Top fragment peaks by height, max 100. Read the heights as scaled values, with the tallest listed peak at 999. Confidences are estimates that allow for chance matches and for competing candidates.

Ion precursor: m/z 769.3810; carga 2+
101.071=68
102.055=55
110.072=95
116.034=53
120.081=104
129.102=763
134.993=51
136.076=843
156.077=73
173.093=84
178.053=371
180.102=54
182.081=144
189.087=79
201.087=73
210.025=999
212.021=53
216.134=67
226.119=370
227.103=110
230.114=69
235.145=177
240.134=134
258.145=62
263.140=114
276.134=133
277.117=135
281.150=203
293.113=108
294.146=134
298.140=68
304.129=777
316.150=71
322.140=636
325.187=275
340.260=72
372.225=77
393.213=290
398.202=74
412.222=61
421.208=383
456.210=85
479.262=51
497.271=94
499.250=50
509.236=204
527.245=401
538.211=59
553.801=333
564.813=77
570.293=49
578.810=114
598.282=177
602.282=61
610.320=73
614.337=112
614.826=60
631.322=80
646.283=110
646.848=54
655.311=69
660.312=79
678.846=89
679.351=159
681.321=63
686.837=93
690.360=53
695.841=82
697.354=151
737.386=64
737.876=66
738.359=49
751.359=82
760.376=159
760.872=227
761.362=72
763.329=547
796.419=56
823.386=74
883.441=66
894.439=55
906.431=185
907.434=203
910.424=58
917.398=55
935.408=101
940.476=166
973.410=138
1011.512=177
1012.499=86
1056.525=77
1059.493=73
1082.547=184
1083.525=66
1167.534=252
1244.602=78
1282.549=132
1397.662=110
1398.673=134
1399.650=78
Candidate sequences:
* (pyro)-QSEKAAGSVSKSTQF	99%
Precursor mass error: +3.5 ppm
Backbone bonds with an ion: 10 of 14
From protein: Mitochondrial fission 1 protein (FIS1, Q9Y3D6)
Stretches of unproven order: Q1-K4, S12-T13
Fragment ions:
* 294.146 = y2
* 610.320 = y5
* 697.354 = y6
* 796.419 = y7
* 883.441 = y8
* 940.476 = y9
* 1011.512 = y10
* 1082.547 = y11
* 456.210 = b4
* 527.245 = b5
* 598.282 = b6
* 655.311 = b7
* 421.208 = b9++
* 1056.525 = b11
* 1244.602 = b13
* 686.837 = b14++
* 276.134 = y2-H2O
* 277.117 = y2-NH3
* 679.351 = y6-H2O
* 509.236 = b5-H2O
* 823.386 = b9-H2O
* 910.424 = b10-H2O
* 499.250 = a5
* 760.376 = parent-H2O++
* 760.872 = parent-NH3++
* 101.071 = imm Q
* 102.055 = imm E
* 120.081 = imm F

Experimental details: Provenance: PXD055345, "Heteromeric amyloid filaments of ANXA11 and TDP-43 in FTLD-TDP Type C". Taxon: Homo sapiens. Sample conditions: material: prefrontal cortex, sarkosyl-insoluble filament extract; clinical group: FTLD-TDP type C; extract: sarkosyl-insoluble, chymotrypsin digest; fraction: 1. Protein digestion was performed with chymotrypsin. The measurements used Q Exactive Plus as the mass spectrometer and HCD for fragmentation.